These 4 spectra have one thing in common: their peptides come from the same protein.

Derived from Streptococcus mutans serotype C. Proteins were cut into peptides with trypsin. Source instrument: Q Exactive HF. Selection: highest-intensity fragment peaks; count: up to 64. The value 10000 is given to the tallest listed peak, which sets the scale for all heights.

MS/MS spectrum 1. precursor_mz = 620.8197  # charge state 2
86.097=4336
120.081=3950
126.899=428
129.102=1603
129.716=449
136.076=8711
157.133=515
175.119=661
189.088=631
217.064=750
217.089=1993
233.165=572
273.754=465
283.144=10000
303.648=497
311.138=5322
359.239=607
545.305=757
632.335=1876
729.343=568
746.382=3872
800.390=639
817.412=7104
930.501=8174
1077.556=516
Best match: YFLANSGELAR
P(correct): 99%
Ions assigned:
a2	283.144
imm. Y	136.076
y9	930.501
y8	817.412
b2	311.138
imm. L/I	86.097
imm. F	120.081
y7	746.382
y6	632.335
y5	545.305
y1	175.119
y8-NH3	800.390
y3	359.239
y7-NH3	729.343
y10	1077.556

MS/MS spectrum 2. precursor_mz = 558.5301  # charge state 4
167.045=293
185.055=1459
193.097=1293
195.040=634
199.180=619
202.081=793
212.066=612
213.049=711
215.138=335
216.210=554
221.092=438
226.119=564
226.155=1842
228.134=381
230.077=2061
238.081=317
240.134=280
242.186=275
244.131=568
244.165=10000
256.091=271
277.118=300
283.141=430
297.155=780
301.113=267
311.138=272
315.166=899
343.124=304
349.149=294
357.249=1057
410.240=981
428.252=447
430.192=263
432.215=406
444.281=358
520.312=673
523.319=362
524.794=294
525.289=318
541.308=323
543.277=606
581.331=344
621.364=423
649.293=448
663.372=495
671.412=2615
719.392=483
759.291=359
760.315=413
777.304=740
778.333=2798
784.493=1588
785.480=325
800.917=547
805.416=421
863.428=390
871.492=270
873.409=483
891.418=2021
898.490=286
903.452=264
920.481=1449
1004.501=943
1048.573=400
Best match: DNASDKYFELKGNQTYLPK
P(correct): 99%
Ions assigned:
y2	244.165
b2	230.077
y2-H2O	226.155
y8	920.481
y3	357.249
a2	202.081
b7-NH3	777.304
b2-NH3	213.049
y4	520.312
b2-H2O	212.066
int DK	244.131
y13^2+	800.917
y12^2+	719.392
int ELKG	428.252
int YF-CO	283.141
y5	621.364
y9	1048.573
y10^2+	581.331
int FE	277.118
y9^2+	524.794
int LK	242.186
int YF	311.138
b3	301.113
y8-NH3	903.452
Apparently also in the isolation window: GYQKGDEILINSIPK (3+, m/z 558.97): b2 221.092, b3 349.149, y4 444.281, b6 649.293, y6 671.412, b7 778.333, y7 784.493, b8 891.418, b9 1004.501

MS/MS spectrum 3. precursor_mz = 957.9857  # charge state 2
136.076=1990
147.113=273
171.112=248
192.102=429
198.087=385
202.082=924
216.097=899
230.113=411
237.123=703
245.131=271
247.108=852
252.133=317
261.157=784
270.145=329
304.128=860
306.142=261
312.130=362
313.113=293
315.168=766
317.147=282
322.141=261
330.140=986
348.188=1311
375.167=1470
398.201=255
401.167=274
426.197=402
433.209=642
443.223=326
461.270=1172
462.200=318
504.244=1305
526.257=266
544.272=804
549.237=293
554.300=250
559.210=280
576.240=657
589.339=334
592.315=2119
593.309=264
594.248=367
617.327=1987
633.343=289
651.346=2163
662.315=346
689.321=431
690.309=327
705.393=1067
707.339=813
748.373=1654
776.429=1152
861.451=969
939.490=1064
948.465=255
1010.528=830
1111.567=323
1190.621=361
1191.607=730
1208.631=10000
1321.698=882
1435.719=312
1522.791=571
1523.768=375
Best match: YTQSNIPTAYALMLSNK
P(correct): 99%
Ions assigned:
y11	1208.631
y5	592.315
imm. Y	136.076
int PTAYAL	617.327
b3-H2O	375.167
y3	348.188
int PTAYA	504.244
y4	461.270
y7	776.429
y6	705.393
y8	939.490
int QSN	330.140
int SN	202.082
int QS	216.097
y12	1321.698
b2-H2O	247.108
y9	1010.528
b6	707.339
y2	261.157
int SNI	315.168
y11-NH3	1191.607
a2	237.123
b5-H2O	576.240
int PTAY	433.209
y14	1522.791
b6-H2O	689.321
int TQ	230.113
int QS-H2O	198.087
b5	594.248
int QSN-H2O	312.130
y11-H2O	1190.621
int PTA	270.145
b6-NH3	690.309
int QSNI	443.223
y10	1111.567
b4-H2O	462.200
int PTA-H2O	252.133
int TQS	317.147
y1	147.113
int LM	245.131
int AYA	306.142

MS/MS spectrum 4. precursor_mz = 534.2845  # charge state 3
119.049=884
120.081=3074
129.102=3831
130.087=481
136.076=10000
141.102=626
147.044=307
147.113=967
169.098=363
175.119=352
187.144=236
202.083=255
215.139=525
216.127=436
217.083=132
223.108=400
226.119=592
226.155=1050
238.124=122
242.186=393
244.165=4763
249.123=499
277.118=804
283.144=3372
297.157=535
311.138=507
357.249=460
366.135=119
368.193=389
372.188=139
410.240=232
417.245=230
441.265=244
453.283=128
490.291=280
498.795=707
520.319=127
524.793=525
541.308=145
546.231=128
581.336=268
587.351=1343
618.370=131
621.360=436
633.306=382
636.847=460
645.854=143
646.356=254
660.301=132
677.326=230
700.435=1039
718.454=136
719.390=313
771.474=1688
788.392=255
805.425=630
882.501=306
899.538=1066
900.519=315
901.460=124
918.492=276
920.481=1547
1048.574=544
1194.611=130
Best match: YFELKGNQTYLPK
P(correct): 99%
Ions assigned:
imm. Y	136.076
y2	244.165
y1-H2O	129.102
a2	283.144
imm. F	120.081
y8	920.481
y2-H2O	226.155
y1	147.113
int FE	277.118
y9	1048.574
y9^2+	524.793
b2	311.138
int FE-CO	249.123
y1-NH3	130.087
y3	357.249
y11-H2O^2+	636.847
y5	621.360
int LK	242.186
y12^2+	719.390
y10^2+	581.336
y11^2+	645.854

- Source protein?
  Glucosyltransferase-S (gtfD, P49331).

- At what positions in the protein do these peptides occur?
  YTQSNIPTAYALMLSNK (631-647), DNASDKYFELKGNQTYLPK (1069-1087), YFELKGNQTYLPK (1075-1087), YFLANSGELAR (1300-1310).

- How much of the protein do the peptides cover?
  Residues covered: 47; residues in the protein: 1462; coverage: 3%.